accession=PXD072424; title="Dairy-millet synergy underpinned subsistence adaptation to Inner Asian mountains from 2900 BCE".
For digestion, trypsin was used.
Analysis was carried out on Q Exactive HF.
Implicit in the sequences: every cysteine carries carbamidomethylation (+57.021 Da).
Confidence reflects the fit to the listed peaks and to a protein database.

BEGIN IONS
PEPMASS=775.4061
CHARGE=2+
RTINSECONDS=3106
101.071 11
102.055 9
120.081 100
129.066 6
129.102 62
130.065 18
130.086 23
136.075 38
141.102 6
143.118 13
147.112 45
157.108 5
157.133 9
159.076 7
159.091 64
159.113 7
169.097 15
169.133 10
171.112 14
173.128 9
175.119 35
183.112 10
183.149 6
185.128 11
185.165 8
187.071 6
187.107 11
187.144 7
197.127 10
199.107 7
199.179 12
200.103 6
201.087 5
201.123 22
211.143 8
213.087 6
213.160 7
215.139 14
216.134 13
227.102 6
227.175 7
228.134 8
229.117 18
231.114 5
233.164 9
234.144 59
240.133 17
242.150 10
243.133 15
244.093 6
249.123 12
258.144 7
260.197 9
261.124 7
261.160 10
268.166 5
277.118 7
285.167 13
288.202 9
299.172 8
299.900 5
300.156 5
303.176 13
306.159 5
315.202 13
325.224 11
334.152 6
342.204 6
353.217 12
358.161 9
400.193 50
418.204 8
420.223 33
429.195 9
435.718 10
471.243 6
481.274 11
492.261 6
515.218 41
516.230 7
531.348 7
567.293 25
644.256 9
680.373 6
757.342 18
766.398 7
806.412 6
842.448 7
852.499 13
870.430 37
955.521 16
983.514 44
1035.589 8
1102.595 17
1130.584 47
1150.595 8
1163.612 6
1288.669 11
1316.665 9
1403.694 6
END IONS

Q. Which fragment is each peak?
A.
mz,ion
120.081,imm. F
159.091,imm. W
129.102,y1-H2O
234.144,y2
400.193,b3
1130.584,b9
147.112,y1
983.514,b8
515.218,b4
870.430,b7
420.223,y3
567.293,y4
130.086,y1-NH3
757.342,b6
1102.595,a9
955.521,a8
243.133,EI internal
215.139,EI-CO internal
285.167,b2
216.134,y2-H2O
199.179,IL-CO internal
101.071,imm. Q
1288.669,a10
261.160,IF internal
435.718,b7 2+
102.055,imm. E
233.164,IF-CO internal
358.161,N[Deamidated]EI internal
1316.665,b10
644.256,b5
1035.589,y8
766.398,parent-H2O 2+
227.175,IL internal
492.261,b8 2+
680.373,y5
471.243,N[Deamidated]EIL internal
244.093,QD internal
1403.694,b11
334.152,FW internal
306.159,FW-CO internal

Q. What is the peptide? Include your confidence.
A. {"RQDN[Deamidated]EILIFWSK": "99%"}

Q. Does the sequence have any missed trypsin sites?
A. n = 1; after R1.

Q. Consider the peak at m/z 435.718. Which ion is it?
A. m/z 435.718 is labelled b7 2+, which refers to the first 7 residues (RQDNEIL), charge 2+.

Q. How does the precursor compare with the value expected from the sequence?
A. The m/z calculates to 775.4041, so the error is +2.6 ppm.

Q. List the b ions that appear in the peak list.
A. b2, b3, b4, b5, b6, b7, b8, b9, b10 and b11.